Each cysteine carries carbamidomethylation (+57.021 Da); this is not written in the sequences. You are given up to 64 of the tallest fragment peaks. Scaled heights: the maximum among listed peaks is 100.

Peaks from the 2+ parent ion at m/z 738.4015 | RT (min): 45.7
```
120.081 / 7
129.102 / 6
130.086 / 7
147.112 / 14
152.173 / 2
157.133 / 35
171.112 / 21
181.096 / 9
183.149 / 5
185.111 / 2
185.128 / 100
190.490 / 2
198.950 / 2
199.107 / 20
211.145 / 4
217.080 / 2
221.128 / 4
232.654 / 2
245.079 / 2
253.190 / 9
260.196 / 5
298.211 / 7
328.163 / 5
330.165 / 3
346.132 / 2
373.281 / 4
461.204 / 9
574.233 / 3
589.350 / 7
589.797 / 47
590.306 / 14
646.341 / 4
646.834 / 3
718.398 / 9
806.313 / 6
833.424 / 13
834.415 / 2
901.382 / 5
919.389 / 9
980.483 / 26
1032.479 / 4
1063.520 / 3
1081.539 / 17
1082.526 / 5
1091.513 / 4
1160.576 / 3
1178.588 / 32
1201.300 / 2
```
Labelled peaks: 120.081 immonium F; 129.102 y1-H2O+; 130.086 y1-NH3+; 147.112 y1+; 157.133 a2+; 171.112 internal PT-CO; 181.096 internal PT-H2O; 183.149 internal LP-CO; 185.128 b2+; 199.107 internal PT; 211.145 internal LP; 217.080 internal SE; 260.196 y2+; 298.211 b3+; 373.281 y3+; 461.204 internal PTFD; 589.797 y10++; 646.341 y11++; 718.398 y6+; 833.424 y7+; 980.483 y8+; 1063.520 y9-H2O+; 1081.539 y9+; 1160.576 y10-H2O+; 1178.588 y10+
Match: IALPTFDSEELIK [almost certain]
PTMs: none; Chemical formula: C68H110N14O22; Bonds covered: 9 of 12; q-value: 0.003; Protein: Branched-chain-amino-acid aminotransferase (DASC09_051450, A0AAV5QUF0); Measured neutral mass: 1474.788 Da

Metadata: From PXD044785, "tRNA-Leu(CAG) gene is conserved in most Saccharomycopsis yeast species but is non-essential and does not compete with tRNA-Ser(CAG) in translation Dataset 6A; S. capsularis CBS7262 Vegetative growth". Source species: Saccharomycopsis capsularis. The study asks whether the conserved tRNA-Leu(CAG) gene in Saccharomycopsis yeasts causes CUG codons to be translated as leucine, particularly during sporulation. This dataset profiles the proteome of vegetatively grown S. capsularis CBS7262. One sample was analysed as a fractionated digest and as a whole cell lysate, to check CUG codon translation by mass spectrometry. Peptides were generated by digestion with trypsin. The spectra come from Q Exactive, and fragmentation was by HCD.